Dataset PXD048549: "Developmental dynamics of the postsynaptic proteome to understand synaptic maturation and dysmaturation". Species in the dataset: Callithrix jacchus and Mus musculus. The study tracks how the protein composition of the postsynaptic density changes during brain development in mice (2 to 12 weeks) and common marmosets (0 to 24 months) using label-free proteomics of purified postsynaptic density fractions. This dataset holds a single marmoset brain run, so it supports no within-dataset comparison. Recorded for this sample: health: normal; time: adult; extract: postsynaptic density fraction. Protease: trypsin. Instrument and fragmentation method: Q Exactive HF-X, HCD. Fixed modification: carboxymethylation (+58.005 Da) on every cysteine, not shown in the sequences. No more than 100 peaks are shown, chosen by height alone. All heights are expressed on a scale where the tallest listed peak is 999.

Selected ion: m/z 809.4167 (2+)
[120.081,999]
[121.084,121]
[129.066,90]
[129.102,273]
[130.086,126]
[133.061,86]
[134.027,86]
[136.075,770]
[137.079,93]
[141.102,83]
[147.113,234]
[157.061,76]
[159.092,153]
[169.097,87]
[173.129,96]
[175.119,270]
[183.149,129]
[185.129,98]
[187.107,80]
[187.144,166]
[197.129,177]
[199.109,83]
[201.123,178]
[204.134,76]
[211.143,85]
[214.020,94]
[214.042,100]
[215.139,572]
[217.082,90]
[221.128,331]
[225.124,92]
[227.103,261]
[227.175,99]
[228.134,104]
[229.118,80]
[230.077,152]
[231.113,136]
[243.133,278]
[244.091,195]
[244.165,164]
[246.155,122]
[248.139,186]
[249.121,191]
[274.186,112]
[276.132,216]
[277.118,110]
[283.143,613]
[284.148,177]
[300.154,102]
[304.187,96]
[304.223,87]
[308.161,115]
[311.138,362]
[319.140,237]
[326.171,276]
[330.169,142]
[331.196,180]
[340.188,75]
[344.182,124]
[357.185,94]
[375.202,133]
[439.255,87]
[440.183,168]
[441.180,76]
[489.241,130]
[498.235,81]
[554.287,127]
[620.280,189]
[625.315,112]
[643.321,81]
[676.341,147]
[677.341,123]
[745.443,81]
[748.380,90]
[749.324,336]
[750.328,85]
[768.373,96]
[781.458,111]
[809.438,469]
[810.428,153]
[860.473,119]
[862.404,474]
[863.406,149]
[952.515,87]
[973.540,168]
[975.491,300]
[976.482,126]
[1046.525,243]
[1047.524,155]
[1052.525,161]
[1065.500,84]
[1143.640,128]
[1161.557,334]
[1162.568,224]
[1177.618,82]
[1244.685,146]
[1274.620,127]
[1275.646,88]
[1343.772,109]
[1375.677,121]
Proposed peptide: ELTLDALLEMNEAR
Reliability: strong, 90%
PTMs: none | Molecular formula: C68H116N18O25S | Matched intensity: 31% | From protein: non-specific serine/threonine protein kinase (KSR1, F7HVR8) | Residues: 129-142 | Organism: Callithrix jacchus
Assigned peaks: y1 at 175.119, y2 at 246.155, y3 at 375.202, y4 at 489.241, y5 at 620.280, y6 at 749.324, y7 at 862.404, y8 at 975.491, y9 at 1046.525, y10 at 1161.557, y11 at 1274.620, y12 at 1375.677, b2 at 243.133, b3 at 344.182, b6 at 643.321, y3-H2O at 357.185, b2-H2O at 225.124, b3-H2O at 326.171, b4-H2O at 439.255, b5-H2O at 554.287, b6-H2O at 625.315, a2 at 215.139, internal LDA at 300.154, y6 isotope at 750.328, y7 isotope at 863.406, y9 isotope at 1047.524, y10 isotope at 1162.568